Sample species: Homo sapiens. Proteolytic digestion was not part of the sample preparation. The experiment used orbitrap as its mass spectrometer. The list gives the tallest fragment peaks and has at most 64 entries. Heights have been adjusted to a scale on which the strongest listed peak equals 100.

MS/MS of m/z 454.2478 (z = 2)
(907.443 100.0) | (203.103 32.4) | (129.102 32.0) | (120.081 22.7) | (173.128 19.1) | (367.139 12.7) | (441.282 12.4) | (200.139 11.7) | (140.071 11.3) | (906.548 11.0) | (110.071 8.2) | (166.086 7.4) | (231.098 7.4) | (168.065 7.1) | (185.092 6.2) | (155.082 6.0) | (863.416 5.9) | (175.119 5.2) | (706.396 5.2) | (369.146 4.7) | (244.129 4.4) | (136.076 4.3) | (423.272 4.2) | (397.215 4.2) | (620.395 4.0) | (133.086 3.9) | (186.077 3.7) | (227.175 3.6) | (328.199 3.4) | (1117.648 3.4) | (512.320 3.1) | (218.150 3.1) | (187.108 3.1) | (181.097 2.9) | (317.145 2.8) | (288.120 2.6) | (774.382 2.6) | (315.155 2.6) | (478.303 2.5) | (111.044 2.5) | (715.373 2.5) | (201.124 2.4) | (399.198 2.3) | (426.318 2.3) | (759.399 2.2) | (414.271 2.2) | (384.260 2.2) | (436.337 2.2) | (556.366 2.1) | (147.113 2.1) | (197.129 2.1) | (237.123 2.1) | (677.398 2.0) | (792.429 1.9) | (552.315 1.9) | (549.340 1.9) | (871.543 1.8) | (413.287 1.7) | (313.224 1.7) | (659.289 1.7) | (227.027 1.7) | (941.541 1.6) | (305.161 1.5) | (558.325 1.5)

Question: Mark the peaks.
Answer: y1 166.086; y2 237.123; y4 478.303; y5 549.340; y7 677.398; b2 231.098; b3 288.120; a2 203.103; immonium F 120.081

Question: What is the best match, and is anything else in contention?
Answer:
1. TEGAAKIAF - very high

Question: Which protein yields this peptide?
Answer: tRNA (guanine(26)-N(2))-dimethyltransferase (TRMT1, Q9NXH9), residues 58 to 66.

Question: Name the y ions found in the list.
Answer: y1, y2, y4, y5 and y7.

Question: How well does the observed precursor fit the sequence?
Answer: The calculated m/z equals 454.2478; accordingly, the error equals 0.0 ppm.

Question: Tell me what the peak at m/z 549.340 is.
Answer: The peak at m/z 549.340 is the ion y5, which here means the last 5 residues (AKIAF), charge 1+.